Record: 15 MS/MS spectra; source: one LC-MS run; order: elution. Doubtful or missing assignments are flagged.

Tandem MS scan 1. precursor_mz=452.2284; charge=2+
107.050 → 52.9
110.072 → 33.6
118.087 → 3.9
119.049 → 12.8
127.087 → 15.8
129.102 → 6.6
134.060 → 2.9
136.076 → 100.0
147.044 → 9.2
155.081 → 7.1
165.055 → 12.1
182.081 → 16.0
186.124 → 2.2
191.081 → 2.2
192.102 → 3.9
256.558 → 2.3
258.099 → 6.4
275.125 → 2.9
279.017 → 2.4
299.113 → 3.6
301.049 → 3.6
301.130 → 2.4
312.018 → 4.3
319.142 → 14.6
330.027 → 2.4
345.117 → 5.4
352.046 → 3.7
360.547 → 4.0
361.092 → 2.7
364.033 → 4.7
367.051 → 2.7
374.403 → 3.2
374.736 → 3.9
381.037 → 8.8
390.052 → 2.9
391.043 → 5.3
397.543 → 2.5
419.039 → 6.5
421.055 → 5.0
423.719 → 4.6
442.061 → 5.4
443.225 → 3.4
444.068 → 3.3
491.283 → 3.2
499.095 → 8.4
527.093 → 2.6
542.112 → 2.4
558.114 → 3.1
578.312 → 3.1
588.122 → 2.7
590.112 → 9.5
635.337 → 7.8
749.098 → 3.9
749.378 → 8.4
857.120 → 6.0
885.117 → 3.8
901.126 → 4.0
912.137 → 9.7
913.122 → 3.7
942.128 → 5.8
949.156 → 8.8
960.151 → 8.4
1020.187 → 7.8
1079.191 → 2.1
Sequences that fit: {"GPNGSGKSTV": 0.90}
Cleavages seen: 6 of 9
Annotated peaks: 127.087 -> a2, 749.378 -> y8, 635.337 -> y7, 155.081 -> b2, 423.719 -> y9^2+, 118.087 -> y1, 443.225 -> p-18^2+, 491.283 -> y5, 578.312 -> y6

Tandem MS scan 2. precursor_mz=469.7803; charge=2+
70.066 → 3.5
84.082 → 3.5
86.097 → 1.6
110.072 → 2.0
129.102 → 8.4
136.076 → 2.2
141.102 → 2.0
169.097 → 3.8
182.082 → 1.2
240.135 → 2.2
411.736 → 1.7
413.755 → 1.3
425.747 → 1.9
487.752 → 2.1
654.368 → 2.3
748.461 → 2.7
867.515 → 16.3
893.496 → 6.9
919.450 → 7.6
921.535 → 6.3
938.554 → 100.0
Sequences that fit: none found

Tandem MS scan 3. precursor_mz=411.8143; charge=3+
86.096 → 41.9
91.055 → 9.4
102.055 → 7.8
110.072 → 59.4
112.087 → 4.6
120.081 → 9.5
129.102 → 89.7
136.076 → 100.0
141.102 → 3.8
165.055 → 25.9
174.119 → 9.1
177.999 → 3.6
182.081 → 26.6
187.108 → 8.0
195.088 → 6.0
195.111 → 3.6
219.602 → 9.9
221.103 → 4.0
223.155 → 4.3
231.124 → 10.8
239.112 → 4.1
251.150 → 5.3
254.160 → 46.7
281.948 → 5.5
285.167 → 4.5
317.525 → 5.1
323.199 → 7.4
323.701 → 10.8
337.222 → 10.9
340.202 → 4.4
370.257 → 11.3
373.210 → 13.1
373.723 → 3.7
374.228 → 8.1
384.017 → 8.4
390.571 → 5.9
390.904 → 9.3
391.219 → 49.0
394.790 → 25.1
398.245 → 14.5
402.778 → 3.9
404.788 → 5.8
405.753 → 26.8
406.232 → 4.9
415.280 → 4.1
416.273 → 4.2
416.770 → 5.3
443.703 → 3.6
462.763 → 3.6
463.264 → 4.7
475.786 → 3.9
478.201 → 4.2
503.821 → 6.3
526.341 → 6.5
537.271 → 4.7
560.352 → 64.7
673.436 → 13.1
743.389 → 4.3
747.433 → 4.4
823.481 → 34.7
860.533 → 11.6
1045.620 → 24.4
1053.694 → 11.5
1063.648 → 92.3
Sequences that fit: no reliable match

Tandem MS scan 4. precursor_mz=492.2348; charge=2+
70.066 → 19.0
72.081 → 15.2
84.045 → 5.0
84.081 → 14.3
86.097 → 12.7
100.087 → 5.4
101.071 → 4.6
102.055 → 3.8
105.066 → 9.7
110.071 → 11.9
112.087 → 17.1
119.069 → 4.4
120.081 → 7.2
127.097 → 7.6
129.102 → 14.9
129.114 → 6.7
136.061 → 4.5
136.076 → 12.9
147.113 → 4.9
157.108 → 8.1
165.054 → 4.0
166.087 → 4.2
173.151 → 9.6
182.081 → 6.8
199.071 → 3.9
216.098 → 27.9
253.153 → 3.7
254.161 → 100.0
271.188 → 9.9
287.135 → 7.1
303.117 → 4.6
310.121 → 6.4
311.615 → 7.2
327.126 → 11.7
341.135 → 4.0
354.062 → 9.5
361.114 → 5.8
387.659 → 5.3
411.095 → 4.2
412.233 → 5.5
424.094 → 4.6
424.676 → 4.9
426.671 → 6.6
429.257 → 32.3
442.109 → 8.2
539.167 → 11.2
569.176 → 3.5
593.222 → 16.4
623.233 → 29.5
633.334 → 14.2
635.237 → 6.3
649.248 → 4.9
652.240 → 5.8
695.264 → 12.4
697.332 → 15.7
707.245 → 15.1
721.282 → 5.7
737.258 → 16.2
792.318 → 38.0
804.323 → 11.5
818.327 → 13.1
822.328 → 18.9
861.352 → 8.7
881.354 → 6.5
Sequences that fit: unidentified

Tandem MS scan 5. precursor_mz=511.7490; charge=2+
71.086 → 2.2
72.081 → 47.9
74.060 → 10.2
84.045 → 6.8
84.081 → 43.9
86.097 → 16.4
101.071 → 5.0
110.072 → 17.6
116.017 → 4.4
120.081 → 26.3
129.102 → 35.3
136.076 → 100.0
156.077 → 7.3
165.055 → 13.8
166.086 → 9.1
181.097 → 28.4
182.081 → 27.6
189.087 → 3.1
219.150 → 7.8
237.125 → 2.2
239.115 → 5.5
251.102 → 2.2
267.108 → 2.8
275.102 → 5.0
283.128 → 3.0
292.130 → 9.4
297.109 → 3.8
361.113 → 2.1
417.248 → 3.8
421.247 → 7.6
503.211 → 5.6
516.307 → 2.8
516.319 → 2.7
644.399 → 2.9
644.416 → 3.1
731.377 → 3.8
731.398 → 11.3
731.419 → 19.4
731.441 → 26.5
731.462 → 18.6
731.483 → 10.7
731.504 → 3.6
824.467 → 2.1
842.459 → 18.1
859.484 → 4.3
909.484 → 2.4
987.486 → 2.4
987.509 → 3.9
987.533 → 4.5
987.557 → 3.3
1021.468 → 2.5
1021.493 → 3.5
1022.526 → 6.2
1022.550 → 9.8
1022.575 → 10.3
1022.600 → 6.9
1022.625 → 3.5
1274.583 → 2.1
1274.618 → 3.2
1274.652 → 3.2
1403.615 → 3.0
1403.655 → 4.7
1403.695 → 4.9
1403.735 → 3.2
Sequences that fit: unassigned

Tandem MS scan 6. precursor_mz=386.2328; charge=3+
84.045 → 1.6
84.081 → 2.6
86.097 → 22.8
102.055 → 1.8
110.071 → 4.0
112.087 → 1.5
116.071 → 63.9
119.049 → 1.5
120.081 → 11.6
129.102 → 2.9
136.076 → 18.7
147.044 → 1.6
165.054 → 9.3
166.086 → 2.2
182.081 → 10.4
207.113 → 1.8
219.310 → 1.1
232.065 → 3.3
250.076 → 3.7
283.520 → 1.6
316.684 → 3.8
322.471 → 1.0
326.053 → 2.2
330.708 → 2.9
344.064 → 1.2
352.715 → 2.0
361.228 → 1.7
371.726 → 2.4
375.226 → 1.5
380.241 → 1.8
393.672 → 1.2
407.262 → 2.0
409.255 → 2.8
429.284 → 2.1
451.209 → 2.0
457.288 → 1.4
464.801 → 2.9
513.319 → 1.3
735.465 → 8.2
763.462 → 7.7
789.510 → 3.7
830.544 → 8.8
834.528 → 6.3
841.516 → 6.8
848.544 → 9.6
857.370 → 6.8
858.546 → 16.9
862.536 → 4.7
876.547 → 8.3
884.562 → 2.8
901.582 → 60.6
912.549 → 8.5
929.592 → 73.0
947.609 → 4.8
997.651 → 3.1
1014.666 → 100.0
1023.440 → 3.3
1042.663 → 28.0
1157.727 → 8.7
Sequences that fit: {"RVEKHLLVY": 0.60, "anything else": 0.40}
Annotated peaks: 86.097 -> immonium L/I, 136.076 -> immonium Y, 858.546 -> b7-18, 120.081 -> b2-17^2+, 182.081 -> y1, 848.544 -> a7, 876.547 -> b7, 735.465 -> a6, 763.462 -> b6, 110.071 -> immonium H, 316.684 -> b5-18^2+, 84.081 -> immonium K-17, 102.055 -> immonium E, 84.045 -> immonium E-18, 112.087 -> immonium R-17, 513.319 -> b4

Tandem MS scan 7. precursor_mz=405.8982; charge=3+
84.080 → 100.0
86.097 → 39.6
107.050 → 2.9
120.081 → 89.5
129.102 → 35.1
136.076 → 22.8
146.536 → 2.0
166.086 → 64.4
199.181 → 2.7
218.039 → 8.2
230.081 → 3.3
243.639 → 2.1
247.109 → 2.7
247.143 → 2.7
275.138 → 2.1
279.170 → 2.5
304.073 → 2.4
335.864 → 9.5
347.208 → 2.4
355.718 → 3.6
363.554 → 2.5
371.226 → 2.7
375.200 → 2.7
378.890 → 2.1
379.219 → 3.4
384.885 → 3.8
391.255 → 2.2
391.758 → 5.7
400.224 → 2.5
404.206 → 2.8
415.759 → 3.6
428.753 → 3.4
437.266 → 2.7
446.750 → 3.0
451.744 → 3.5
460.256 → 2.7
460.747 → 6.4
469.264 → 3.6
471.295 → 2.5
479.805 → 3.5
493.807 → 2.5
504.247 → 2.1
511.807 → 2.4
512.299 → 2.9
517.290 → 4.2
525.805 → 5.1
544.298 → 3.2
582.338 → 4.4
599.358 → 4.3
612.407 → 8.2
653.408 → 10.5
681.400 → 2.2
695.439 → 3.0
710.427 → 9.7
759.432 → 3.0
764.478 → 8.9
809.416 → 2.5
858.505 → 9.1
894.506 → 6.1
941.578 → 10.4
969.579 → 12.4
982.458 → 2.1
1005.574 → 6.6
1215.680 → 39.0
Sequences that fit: no peptide assigned

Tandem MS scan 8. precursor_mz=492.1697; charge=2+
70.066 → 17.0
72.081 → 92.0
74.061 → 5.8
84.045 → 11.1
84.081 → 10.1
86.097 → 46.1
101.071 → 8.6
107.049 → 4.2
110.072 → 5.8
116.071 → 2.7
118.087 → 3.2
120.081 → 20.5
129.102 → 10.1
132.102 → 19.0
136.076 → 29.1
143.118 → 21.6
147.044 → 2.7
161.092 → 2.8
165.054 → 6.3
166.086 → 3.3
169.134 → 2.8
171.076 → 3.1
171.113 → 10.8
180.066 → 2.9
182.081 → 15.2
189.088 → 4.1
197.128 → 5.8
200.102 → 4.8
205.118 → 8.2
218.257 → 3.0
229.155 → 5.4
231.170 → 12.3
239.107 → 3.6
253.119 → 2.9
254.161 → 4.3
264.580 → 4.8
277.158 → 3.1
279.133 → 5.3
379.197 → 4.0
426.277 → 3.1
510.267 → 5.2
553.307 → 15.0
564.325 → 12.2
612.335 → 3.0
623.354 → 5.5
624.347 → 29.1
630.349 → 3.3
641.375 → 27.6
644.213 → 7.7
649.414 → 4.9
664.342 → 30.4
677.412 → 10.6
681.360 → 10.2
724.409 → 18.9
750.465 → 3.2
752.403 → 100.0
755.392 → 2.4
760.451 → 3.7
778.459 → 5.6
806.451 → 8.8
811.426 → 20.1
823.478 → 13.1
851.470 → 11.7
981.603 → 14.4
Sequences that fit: none found

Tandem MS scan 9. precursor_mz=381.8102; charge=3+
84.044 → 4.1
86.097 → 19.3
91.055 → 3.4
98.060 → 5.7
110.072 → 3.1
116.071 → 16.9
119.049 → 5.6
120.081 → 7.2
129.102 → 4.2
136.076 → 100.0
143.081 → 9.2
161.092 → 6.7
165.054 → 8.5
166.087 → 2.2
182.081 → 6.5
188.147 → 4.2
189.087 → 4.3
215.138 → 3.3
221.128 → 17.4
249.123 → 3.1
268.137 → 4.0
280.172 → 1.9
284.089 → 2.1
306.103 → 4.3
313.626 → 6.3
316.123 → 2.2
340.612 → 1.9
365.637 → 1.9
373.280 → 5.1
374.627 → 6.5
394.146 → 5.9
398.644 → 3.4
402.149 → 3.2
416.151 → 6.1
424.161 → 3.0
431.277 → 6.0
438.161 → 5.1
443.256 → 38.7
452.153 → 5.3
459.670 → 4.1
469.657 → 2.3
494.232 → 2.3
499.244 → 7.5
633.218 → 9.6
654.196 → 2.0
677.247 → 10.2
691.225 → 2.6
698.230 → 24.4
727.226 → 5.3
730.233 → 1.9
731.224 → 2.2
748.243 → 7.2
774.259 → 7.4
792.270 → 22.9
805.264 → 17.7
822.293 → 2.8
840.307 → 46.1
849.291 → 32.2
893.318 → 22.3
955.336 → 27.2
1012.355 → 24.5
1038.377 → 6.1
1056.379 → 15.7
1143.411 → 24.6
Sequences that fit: no reliable match

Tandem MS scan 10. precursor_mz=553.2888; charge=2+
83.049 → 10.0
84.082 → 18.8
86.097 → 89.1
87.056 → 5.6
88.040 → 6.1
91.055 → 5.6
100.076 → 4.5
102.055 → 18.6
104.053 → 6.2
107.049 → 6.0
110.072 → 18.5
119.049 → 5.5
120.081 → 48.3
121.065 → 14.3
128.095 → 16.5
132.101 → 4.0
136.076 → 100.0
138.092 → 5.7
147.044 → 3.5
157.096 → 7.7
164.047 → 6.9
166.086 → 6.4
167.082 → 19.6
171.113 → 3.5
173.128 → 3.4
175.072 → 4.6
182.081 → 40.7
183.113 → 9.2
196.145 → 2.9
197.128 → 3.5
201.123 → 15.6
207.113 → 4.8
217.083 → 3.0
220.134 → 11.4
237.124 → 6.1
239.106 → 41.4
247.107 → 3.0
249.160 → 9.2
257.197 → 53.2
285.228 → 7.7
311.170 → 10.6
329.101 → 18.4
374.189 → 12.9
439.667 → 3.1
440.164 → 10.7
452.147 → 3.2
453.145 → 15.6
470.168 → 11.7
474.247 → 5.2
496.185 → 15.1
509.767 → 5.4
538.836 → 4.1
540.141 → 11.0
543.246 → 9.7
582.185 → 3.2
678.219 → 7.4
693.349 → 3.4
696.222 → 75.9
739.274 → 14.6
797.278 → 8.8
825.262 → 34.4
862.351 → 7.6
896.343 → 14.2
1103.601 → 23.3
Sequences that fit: unidentified

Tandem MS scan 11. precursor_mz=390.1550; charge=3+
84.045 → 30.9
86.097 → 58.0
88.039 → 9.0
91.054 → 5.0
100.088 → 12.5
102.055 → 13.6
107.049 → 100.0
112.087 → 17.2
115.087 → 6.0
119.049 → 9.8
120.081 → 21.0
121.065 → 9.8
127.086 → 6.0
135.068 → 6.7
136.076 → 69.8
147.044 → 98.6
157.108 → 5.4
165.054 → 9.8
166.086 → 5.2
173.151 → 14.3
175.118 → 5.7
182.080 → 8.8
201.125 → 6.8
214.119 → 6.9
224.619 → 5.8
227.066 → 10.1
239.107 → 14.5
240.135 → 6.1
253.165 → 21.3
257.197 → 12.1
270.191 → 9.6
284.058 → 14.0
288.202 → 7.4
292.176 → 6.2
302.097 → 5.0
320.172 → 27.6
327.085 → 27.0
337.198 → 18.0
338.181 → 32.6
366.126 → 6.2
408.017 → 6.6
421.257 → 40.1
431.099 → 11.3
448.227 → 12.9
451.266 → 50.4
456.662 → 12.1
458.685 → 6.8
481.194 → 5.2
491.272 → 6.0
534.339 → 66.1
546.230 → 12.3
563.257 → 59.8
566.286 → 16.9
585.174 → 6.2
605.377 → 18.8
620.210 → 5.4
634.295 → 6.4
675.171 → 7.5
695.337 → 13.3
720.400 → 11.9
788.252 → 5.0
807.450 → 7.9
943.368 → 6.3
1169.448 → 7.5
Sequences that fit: not identified
Several fragments fit a peptide of similar m/z: RYQDAIRVF [z=3] - 166.086 -> y1, 320.172 -> b2, 421.257 -> y3, 448.227 -> b3, 534.339 -> y4, 563.257 -> b4, 605.377 -> y5, 634.295 -> b5, 720.400 -> y6

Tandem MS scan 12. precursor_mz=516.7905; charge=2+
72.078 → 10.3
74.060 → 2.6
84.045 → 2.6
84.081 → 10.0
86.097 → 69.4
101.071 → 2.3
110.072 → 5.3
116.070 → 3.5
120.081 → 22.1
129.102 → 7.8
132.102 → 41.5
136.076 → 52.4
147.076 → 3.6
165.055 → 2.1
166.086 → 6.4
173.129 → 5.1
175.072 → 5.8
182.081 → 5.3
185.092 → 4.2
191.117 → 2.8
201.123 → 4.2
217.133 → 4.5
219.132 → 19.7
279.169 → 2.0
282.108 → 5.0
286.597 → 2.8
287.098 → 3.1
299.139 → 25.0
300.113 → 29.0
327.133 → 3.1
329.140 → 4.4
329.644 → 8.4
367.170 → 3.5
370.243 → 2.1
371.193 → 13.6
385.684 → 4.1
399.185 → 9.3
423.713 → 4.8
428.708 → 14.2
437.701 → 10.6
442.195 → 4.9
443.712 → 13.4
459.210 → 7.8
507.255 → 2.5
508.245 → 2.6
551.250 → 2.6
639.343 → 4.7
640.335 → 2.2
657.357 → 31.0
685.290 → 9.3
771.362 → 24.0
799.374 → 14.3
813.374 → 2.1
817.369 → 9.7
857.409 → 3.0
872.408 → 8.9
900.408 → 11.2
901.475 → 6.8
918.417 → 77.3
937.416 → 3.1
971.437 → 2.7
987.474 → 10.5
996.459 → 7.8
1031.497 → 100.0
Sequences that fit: {"KQIETGPFL": 0.50, "anything else": 0.50}
Annotated peaks: 86.097 -> immonium L/I, 132.102 -> y1, 657.357 -> b6, 120.081 -> immonium F, 371.193 -> internal QIE, 84.081 -> immonium K-17, 901.475 -> b8, 639.343 -> b6-18, 74.060 -> immonium T, 84.045 -> immonium E-18, 101.071 -> immonium Q, 370.243 -> b3, 279.169 -> y2

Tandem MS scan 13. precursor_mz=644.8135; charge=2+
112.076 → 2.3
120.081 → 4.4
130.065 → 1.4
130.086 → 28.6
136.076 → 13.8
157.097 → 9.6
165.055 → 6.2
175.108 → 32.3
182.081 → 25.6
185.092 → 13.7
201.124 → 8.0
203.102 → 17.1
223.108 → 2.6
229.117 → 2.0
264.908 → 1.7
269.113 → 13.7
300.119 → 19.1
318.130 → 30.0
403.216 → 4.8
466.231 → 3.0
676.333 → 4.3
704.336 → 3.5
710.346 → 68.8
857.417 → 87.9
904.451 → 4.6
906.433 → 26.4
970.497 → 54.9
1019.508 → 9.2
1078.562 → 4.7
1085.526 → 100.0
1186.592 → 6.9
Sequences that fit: not identified
Several fragments fit a peptide of similar m/z: TTDLFGRDLSY [z=2] - 182.081 -> y1, 203.102 -> b2, 269.113 -> y2, 318.130 -> b3, 710.346 -> y6, 857.417 -> y7, 906.433 -> b8, 970.497 -> y8, 1085.526 -> y9

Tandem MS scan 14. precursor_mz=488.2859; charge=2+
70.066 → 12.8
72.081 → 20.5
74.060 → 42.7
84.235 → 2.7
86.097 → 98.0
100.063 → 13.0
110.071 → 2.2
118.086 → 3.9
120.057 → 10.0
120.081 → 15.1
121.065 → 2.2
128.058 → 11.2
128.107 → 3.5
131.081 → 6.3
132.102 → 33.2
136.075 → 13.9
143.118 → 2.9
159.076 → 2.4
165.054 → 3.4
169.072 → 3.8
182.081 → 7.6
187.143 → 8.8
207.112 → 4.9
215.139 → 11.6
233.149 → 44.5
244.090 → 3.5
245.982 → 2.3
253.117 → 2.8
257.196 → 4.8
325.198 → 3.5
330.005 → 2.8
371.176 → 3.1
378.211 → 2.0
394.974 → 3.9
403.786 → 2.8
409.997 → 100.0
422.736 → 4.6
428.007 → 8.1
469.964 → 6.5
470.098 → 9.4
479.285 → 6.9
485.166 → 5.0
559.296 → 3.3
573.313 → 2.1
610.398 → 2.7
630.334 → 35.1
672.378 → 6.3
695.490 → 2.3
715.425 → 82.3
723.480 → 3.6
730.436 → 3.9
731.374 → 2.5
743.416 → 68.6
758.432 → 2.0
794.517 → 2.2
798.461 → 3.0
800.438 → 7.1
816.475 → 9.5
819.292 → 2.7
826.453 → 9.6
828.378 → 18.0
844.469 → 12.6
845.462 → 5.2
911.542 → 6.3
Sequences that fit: {"APRTFGLTL": 0.90}
Cleavages seen: 5 of 8
Annotated peaks: 86.097 -> immonium L/I, 715.425 -> a7, 743.416 -> b7, 233.149 -> y2, 74.060 -> immonium T, 630.334 -> b6, 132.102 -> y1, 120.081 -> immonium F, 70.066 -> immonium P, 844.469 -> b8, 215.139 -> y2-18, 826.453 -> b8-18, 816.475 -> a8, 672.378 -> internal PRTFGL, 422.736 -> b8^2+, 325.198 -> b3, 559.296 -> internal PRTFG, 573.313 -> b5

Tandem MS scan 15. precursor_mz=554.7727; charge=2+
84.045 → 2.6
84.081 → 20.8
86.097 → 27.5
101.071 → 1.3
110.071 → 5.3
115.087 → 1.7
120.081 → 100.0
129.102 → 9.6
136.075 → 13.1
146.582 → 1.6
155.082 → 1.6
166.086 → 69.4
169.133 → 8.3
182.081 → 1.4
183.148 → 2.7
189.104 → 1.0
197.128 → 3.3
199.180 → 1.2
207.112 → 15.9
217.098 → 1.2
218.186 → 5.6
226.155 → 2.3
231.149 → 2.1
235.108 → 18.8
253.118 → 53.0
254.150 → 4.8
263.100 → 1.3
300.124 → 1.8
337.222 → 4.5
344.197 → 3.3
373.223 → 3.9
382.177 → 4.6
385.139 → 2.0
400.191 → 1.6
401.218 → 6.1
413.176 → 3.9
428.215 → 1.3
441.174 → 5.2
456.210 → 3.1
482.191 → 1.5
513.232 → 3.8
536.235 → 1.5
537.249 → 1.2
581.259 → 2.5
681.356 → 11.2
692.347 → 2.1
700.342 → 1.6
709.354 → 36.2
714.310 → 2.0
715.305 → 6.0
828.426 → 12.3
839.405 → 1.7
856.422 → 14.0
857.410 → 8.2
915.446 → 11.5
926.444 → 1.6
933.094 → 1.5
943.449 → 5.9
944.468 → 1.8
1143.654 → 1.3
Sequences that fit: not identified

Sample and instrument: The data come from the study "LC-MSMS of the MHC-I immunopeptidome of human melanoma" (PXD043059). Origin (species): Homo sapiens. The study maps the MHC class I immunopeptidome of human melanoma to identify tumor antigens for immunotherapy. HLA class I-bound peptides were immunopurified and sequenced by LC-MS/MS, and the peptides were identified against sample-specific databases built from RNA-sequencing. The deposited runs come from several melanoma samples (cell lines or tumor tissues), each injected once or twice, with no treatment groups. Conditions of this sample: extract: MHC class I immunoprecipitated peptides. Undigested sample; no protease applied. The data come from orbitrap.